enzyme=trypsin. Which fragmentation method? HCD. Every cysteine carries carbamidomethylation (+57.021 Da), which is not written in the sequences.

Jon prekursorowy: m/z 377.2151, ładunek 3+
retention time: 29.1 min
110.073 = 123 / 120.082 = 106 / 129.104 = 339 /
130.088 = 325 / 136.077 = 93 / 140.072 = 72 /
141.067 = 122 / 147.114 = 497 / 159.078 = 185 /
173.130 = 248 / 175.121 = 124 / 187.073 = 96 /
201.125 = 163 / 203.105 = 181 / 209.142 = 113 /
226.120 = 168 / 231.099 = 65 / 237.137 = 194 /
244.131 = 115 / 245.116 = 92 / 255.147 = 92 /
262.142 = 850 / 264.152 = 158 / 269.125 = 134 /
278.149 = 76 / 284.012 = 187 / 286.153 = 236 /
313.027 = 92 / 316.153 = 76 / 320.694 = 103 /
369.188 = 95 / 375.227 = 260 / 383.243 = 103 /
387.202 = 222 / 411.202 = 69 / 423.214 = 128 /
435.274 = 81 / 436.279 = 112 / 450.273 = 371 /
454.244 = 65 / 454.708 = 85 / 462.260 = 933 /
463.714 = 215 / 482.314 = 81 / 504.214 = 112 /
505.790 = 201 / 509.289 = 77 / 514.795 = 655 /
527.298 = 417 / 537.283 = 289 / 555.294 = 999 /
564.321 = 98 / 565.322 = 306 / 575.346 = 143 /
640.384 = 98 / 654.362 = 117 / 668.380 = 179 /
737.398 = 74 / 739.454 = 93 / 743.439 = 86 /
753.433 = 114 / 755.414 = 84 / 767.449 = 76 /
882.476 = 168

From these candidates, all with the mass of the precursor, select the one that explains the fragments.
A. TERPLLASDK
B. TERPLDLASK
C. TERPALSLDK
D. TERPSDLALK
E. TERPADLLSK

Option: C; peptide: TERPALSLDK.

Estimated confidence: very high
Annotated peaks:
y1: 147.114
y2: 262.142
y3: 375.227
y4: 462.260
y5: 575.346
y7: 743.439
y8(2+): 450.273
y9(2+): 514.795
b2: 231.099
b3: 387.202
b5: 555.294
b5(2+): 278.149
b6: 668.380
b7: 755.414
y1-H2O: 129.104
y1-NH3: 130.088
y2-H2O: 244.131
y2-NH3: 245.116
y9-H2O(2+): 505.790
b3-H2O: 369.188
b5-H2O: 537.283
b7-H2O: 737.398
a2: 203.105
a5: 527.298
a6: 640.384
prec(2+): 565.322
LS-CO internal: 173.130
LS internal: 201.125
ER internal: 286.153
SLD internal: 316.153
ERPA internal: 454.244